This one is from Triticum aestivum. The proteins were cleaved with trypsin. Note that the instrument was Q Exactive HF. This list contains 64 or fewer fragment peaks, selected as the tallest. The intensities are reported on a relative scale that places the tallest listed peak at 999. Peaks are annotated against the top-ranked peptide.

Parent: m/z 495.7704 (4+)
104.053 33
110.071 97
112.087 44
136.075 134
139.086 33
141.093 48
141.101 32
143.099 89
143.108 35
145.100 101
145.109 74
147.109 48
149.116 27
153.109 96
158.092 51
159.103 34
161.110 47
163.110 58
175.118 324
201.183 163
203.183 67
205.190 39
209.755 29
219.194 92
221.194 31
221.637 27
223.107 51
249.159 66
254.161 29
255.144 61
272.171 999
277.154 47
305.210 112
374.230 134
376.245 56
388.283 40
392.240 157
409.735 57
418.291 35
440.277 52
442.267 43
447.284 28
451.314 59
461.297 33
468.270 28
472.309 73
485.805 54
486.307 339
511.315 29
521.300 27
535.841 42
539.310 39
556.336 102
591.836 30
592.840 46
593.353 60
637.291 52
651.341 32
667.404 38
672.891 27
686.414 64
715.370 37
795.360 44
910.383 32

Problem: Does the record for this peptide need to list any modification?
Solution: Yes, the following: an iTRAQ 8-plex tag on the N-terminus and an iTRAQ 8-plex tag on K3.

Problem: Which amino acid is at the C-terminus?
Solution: It is arginine (R).

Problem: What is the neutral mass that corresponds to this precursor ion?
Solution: 1979.052 Da = 4 × (m/z − 1.00728).

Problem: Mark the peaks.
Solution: 112.087 is immonium R-NH3; 136.075 is immonium Y; 158.092 is y1-NH3; 175.118 is y1; 254.161 is y2-H2O; 255.144 is y2-NH3; 272.171 is y2; 305.210 is tag ion; 392.240 is b1; 486.307 is b3++; 511.315 is a2; 521.300 is b2-H2O; 535.841 is b4++; 539.310 is b2; 593.353 is b5++; 637.291 is y5; 795.360 is y7; 910.383 is y8

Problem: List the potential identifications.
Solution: [iTRAQ8plex]-SFK[iTRAQ8plex]VDGTSYDPR
Estimated confidence: 0.99
Alternative assignments: none in contention